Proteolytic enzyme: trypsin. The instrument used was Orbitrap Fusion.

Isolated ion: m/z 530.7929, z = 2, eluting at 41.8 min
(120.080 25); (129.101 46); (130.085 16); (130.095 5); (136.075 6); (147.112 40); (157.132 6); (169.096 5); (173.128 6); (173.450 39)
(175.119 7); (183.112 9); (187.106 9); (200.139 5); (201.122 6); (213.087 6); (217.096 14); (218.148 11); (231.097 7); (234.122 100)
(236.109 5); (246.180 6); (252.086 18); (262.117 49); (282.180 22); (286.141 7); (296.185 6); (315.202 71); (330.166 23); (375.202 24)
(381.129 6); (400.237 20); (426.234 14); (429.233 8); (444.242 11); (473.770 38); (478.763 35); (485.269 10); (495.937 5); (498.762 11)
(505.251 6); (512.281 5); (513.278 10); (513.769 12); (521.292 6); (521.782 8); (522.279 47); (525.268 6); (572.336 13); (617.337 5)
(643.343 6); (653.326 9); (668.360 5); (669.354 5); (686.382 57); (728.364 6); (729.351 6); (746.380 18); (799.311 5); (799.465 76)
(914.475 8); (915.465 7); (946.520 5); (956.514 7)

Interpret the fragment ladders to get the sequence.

The precursor ion at m/z 530.7929 carries charge 2+, so its neutral mass is 1059.571 Da.

The y-ion series, read from the C-terminus, with a start of 19.018 (water plus a proton):
y1 147.112: +128.094 = K
y2 218.148: +71.036 = A
y3 315.202: +97.054 = P
y4 444.242: +129.040 = E
y5 572.336: +128.094 = K
y6 686.382: +114.046 = N
y7 799.465: +113.083 = L/I
y8 946.520: +147.055 = F
From the final y ion to the full peptide (MH+): 114.06 = N

b series, N-terminal end first, starting from the mass of a proton (1.007):
b2 262.117: +261.110 = a mass that would fit F + N
b3 375.202: +113.085 = L/I
b5 617.337: +242.135 = a mass that would fit E + L/I, or K + N
b6 746.380: +129.043 = E
b8 914.475: +168.095 = a mass that would fit A + P
Last b -> MH+ - H2O (whole peptide): 128.09 = K

The matching sequence is NFLNKEPAK, which has a calculated mass of 1059.571 Da. The ladders do not distinguish L from I.

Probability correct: 0.99
Ion assignments:
- 120.08: imm. F
- 129.10: y1-H2O
- 130.09: y1-NH3
- 147.11: y1
- 169.10: internal PA
- 200.14: y2-H2O
- 201.12: y2-NH3
- 218.15: y2
- 234.12: a2
- 262.12: b2
- 315.20: y3
- 375.20: b3
- 400.24: y7²⁺
- 426.23: y4-H2O
- 444.24: y4
- 473.77: y8²⁺
- 485.27: internal LNKE
- 521.78: prec-H2O²⁺
- 522.28: prec-NH3²⁺
- 572.34: y5
- 617.34: b5
- 668.36: y6-H2O
- 669.35: y6-NH3
- 686.38: y6
- 728.36: b6-H2O
- 729.35: b6-NH3
- 746.38: b6
- 799.47: y7
- 914.48: b8
- 946.52: y8